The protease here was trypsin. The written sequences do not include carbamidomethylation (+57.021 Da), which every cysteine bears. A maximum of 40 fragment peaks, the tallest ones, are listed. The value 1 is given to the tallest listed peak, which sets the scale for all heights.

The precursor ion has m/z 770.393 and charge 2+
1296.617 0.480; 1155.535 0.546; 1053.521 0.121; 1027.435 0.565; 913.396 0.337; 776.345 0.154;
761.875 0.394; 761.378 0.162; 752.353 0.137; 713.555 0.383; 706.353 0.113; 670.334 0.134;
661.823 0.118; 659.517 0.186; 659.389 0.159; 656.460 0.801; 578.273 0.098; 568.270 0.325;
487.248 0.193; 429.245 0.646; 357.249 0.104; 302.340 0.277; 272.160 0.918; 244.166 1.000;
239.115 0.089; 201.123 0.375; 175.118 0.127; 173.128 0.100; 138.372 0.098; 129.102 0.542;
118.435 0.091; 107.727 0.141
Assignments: 244.166 is y2; 487.248 is y4; 776.345 is y7; 913.396 is y8; 1027.435 is y9; 1155.535 is y10; 578.273 is y10++; 670.334 is y12++; 201.123 is b2; 272.160 is b3; 1053.521 is b10; 1296.617 is b12; 129.102 is y1-H2O; 661.823 is y12-NH3++; 173.128 is a2; 761.378 is parent-H2O++; 761.875 is parent-NH3++
Candidate: SLAIKNHSSDNEPK
Certainty: 99%
Mods: none; Calculated mass: 1538.7689 Da; Explained intensity: 63%; Cleavages seen: 8 of 13; Order not fixed by the main ion series: S1-L2, S8-D10, N11-E12, P13-K14